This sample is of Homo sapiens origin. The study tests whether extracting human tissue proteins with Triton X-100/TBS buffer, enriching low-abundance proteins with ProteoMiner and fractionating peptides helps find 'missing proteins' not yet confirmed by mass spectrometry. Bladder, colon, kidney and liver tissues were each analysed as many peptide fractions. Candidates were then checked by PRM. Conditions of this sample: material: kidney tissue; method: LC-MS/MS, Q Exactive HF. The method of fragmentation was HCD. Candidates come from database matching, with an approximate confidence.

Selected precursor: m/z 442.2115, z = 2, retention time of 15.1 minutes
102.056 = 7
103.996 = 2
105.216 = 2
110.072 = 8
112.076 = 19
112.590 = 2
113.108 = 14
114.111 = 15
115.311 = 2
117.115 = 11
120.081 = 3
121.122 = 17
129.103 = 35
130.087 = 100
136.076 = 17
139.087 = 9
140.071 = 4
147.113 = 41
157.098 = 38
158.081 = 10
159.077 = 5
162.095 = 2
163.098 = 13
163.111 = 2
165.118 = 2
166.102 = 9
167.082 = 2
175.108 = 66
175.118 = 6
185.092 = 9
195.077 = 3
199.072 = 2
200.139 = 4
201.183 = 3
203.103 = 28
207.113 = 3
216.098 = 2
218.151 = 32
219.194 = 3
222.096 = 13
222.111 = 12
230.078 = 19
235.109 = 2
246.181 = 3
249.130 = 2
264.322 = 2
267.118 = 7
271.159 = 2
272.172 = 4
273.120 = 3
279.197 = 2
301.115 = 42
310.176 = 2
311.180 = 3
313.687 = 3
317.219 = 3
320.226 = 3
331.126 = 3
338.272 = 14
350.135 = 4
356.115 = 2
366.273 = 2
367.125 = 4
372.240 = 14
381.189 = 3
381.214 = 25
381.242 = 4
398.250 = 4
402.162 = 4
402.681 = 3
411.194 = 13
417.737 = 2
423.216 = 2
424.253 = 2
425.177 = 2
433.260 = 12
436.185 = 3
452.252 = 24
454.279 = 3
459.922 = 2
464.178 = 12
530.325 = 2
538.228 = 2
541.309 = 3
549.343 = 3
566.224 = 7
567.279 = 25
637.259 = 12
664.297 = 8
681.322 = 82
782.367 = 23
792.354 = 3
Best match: TTNDAYAK
Assignment confidence: high, 99%
Chemical formula: C37H58N10O15
Calculated mass: 882.4083 Da
Cleavages seen: 7 of 7
Protein: Glycogenin-1 (GYG1, P46976)
Protein positions: 10-17
Taxon: Homo sapiens
Order taken from the database: none
Assigned peaks: 147.113 y1 +K; 218.151 y2 +A; 381.214 y3 +Y; 452.252 y4 +A; 567.279 y5 +D; 681.322 y6 +N; 782.367 y7 +T; 203.103 b2 +TT; 129.103 y1-H2O; 130.087 y1-NH3; 200.139 y2-H2O; 664.297 y6-NH3; 185.092 b2-H2O; 175.108 a2; 207.113 AY-CO internal; 216.098 TN internal; 230.078 ND internal; 235.109 AY internal; 301.115 NDA internal; 331.126 TND internal; 350.135 DAY internal; 402.162 TNDA internal; 464.178 NDAY internal; 136.076 imm Y